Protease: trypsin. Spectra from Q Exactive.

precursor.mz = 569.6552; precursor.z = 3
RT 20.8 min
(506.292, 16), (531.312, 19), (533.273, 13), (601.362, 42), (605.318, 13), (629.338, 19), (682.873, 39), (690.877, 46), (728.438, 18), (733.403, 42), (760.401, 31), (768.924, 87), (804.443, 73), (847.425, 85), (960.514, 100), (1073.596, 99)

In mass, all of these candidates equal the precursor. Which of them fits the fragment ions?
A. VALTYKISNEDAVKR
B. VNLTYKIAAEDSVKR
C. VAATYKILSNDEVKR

C

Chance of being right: 99%
Fragment ions: {"531.31": "b10^2+", "682.87": "y11^2+", "733.40": "y12^2+", "760.40": "y6", "768.92": "y13^2+", "804.44": "y14^2+", "847.43": "y7", "960.51": "y8", "1073.60": "y9"}